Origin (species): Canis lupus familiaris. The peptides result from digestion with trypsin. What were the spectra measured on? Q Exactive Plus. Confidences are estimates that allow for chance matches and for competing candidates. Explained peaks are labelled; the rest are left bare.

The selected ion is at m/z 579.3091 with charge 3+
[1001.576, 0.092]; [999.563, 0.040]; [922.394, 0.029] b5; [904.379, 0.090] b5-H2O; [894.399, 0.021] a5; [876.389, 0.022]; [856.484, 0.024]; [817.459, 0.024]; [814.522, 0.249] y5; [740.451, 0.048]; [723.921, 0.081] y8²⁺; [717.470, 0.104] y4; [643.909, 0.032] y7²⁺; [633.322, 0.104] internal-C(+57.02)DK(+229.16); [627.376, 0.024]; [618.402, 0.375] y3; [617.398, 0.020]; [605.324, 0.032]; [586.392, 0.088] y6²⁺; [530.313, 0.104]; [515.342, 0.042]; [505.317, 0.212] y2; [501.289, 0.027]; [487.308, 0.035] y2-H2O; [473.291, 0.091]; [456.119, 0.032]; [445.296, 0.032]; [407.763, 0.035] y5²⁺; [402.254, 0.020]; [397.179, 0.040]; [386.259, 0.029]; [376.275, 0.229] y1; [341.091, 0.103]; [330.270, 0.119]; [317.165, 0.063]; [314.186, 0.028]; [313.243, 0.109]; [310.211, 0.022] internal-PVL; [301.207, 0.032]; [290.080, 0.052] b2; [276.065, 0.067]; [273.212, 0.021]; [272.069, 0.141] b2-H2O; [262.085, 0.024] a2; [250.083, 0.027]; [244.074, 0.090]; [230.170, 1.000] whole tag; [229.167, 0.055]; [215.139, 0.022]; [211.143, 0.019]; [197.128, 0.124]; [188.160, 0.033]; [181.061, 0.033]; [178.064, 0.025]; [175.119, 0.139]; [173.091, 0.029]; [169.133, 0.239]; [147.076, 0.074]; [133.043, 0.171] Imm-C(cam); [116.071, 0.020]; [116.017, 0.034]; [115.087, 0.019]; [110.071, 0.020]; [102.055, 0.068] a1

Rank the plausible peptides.
EC(+57.02)C(+57.02)DK(+229.16)PVLEK(+229.16) (confidence 99%)

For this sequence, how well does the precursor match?
From the calculated m/z, 579.3090, an error of +0.3 ppm follows.